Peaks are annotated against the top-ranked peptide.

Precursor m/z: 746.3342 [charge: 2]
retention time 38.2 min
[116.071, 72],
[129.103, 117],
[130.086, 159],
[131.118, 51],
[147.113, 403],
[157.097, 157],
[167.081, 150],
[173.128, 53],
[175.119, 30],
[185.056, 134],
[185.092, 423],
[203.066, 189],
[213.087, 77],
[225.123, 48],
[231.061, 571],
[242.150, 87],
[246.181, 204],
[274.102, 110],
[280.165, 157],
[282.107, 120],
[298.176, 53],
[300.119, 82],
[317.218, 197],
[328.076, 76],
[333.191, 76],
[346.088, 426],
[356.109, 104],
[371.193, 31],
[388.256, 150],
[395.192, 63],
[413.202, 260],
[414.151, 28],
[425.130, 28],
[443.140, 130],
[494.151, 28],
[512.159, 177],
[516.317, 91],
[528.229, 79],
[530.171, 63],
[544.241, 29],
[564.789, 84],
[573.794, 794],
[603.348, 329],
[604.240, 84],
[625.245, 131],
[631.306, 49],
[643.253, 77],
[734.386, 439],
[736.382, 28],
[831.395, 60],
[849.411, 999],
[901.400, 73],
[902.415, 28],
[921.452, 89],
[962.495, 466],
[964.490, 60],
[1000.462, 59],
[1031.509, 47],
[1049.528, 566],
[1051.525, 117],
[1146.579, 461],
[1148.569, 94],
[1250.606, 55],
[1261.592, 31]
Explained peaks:
y1 +K	147.113
y2 +V	246.181
y3 +A	317.218
y4 +A	388.256
y5 +Q	516.317
y6 +S	603.348
y7 +M	734.386
y8 +D	849.411
y9 +L	962.495
y10 +S	1049.528
y11 +P	1146.579
y11 2+	573.794
y12 2+ +D	631.306
b2 +DD	231.061
b3 +D	346.088
b4 +P	443.140
b5 +S	530.171
b6 +L	643.253
y1-H2O	129.103
y1-NH3	130.086
y8-H2O	831.395
y10-H2O	1031.509
y11-H2O 2+	564.789
b3-H2O	328.076
b4-H2O	425.130
b5-H2O	512.159
b6-H2O	625.245
a2	203.066
internal PS-CO	157.097
internal PS-H2O	167.081
internal PS	185.092
internal DP	213.087
internal AAV	242.150
internal PSL-H2O	280.165
internal DPS-H2O	282.107
internal PSL	298.176
internal DPS	300.119
internal DPSL	413.202
internal PSLDM	544.241
First choice: DDDPSLDMSQAAVK 99%
Modified residues: none
Monoisotopic mass: 1490.6559 Da
Matched intensity: 85%
Bond coverage: 12 of 13
Protein: RNA polymerase sigma factor RpoD (rpoD, A1B9E4)
Protein positions: 14-27
Measured neutral mass: 1490.654 Da

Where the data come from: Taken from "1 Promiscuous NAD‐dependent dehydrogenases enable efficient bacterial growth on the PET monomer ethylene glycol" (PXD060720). Sampled organism(s): Paracoccus denitrificans SD1. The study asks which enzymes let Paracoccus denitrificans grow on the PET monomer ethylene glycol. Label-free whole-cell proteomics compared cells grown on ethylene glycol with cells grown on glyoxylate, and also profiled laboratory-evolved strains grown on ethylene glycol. Conditions of this sample: material: cells. Digestion: trypsin. Data were collected with HCD fragmentation on Orbitrap Exploris 480.